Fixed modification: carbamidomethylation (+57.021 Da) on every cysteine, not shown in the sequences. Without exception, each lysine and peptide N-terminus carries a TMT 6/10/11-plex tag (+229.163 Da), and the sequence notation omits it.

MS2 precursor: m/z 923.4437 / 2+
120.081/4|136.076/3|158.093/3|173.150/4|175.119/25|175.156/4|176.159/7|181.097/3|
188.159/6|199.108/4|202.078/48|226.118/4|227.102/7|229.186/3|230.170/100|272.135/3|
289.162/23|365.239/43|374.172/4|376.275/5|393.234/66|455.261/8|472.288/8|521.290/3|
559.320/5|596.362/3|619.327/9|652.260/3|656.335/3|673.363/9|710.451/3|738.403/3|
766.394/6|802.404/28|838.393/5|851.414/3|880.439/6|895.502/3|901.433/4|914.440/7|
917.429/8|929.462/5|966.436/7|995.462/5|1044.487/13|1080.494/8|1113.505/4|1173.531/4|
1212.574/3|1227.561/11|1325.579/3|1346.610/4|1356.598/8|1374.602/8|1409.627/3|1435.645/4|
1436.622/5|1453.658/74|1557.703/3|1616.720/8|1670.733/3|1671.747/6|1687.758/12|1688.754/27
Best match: YPEFYDENSPTVR 99%
PTMs: only the fixed ones
Calculated mass: 1844.8784 Da
Matched intensity: 70%
Bond coverage: 10 of 12
Measured neutral mass: 1844.873 Da
Peak assignments: {"230.170": "whole tag", "1453.658": "y12", "393.234": "b1", "365.239": "a1", "802.404": "y7", "175.119": "y1", "1044.487": "b6", "1227.561": "y10", "673.363": "y6", "619.327": "b3", "1356.598": "y11", "1374.602": "b9", "472.288": "y4", "917.429": "y8", "455.261": "y4-NH3", "1080.494": "y9", "227.102": "int(PE)", "914.440": "p-H2O^2", "766.394": "b4", "929.462": "b5", "1436.622": "y12-NH3", "559.320": "y5", "1173.531": "b7", "199.108": "int(PT)", "120.081": "immonium F", "374.172": "int(PEF)", "1346.610": "a9", "1435.645": "y12-H2O", "738.403": "a4", "158.093": "y1-NH3", "136.076": "immonium Y", "652.260": "int(PEFYD)", "181.097": "int(PT-H2O)", "656.335": "y6-NH3"}

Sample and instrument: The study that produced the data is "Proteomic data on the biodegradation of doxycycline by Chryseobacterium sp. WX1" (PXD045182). Source organism: Chryseobacterium sp. P567. Recorded for this sample: strain: WX1; material: cells; time: 24 h; medium: doxycycline degradation medium. The proteins had been digested by trypsin. Spectra from Orbitrap Exploris 480, fragmentation method HCD.